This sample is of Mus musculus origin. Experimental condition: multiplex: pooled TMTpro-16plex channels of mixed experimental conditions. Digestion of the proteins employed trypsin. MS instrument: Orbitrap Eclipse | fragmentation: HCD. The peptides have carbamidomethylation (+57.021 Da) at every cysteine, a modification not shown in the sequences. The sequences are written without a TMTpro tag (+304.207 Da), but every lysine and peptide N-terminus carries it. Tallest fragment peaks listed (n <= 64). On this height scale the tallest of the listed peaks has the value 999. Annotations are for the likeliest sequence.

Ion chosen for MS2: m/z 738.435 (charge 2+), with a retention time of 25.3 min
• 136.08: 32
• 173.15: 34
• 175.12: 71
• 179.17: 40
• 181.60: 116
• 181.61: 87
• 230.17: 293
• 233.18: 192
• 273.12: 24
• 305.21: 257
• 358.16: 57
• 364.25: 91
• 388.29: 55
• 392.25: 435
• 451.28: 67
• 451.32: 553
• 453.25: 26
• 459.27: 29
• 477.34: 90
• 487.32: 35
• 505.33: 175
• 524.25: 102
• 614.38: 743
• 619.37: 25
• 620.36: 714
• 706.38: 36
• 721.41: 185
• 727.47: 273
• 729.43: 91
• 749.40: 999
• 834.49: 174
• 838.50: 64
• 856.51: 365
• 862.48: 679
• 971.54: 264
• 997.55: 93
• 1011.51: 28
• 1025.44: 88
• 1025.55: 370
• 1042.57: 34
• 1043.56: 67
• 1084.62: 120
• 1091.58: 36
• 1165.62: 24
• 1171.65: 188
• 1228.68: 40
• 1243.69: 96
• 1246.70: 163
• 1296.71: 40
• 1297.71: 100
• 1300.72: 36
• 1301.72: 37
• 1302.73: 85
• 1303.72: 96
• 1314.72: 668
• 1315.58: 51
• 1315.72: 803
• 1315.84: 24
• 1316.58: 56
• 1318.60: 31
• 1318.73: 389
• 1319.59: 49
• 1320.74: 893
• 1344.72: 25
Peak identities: 136.08: immonium Y | 305.21: tag ion | 358.16: int IDE | 364.25: a1 | 392.25: b1 | 451.32: y1 | 477.34: a2 | 487.32: b2-H2O | 505.33: b2 | 614.38: y2 | 620.36: b3 | 721.41: a4 | 727.47: y3 | 729.43: precursor-H2O^2+ | 749.40: b4 | 834.49: a5 | 838.50: y4-H2O | 856.51: y4 | 862.48: b5 | 971.54: y5 | 997.55: a6 | 1025.55: b6 | 1084.62: y6
Best hit: SIDEIYK
Match probability: 99%
Mods: only the fixed ones | Elemental formula: C55[13C]14H112N10[15N]4O20 | Calculated monoisotopic mass: 1474.8528 Da | Cleavages seen: 6 of 6 | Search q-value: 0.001 | Source protein: COP9 signalosome complex subunit 5 (Cops5, O35864) | Residues: 24-30